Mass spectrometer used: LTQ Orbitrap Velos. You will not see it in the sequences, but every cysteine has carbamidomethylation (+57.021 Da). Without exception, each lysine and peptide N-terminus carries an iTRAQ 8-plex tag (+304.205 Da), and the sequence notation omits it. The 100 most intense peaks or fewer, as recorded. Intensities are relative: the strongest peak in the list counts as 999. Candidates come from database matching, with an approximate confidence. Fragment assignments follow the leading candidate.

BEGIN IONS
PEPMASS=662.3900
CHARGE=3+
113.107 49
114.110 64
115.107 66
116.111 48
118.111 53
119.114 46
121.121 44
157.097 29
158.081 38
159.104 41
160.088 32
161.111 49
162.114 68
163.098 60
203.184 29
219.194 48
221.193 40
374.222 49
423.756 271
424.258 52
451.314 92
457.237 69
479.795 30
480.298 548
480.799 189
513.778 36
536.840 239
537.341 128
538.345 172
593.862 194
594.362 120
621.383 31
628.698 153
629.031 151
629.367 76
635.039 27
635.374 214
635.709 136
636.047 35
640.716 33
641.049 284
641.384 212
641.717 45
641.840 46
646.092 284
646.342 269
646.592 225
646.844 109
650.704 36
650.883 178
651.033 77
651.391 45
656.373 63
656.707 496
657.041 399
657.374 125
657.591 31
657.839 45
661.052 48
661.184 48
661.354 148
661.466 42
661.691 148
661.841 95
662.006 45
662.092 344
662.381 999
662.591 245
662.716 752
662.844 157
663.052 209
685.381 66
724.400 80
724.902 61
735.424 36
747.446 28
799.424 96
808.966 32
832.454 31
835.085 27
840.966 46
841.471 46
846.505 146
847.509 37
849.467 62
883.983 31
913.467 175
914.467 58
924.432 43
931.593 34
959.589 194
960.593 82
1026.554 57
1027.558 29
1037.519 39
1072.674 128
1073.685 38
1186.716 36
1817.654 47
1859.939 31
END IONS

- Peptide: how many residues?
  Residue count: 12.

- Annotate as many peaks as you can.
  451.314: y1; 538.345: y2; 685.381: y3; 799.424: y4; 913.467: y5; 457.237: y5 2+; 1026.554: y6; 513.778: y6 2+; 374.222: b4 2+; 846.505: b5; 423.756: b5 2+; 959.589: b6; 480.298: b6 2+; 1072.674: b7; 536.840: b7 2+; 1186.716: b8; 593.862: b8 2+; 650.883: b9 2+; 724.400: b10 2+; 621.383: y3-CH4SO; 735.424: y4-CH4SO; 849.467: y5-CH4SO; 931.593: a6; 641.049: parent-CH4SO 3+; 656.373: parent-H2O 3+; 656.707: parent-NH3 3+; 662.381: parent 3+; 113.107: reporter ion; 114.110: reporter ion; 115.107: reporter ion; 116.111: reporter ion; 118.111: reporter ion; 119.114: reporter ion; 121.121: reporter ion; 424.258: b5 2+ iso1; 480.799: b6 2+ iso1; 537.341: b7 2+ iso1; 594.362: b8 2+ iso1; 641.384: parent-CH4SO 3+ iso1; 641.717: parent-CH4SO 3+ iso2; 651.391: b9 2+ iso1; 657.041: parent-NH3 3+ iso1; 657.374: parent-NH3 3+ iso2; 662.716: parent 3+ iso1; 663.052: parent 3+ iso2; 724.902: b10 2+ iso1; 847.509: b5 iso1; 914.467: y5 iso1; 960.593: b6 iso1; 1027.558: y6 iso1; 1073.685: b7 iso1

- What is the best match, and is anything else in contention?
  #1 RQSAVIINNM(ox)SK (99%)

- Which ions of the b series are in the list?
  b4, b5, b6, b7, b8, b9 and b10.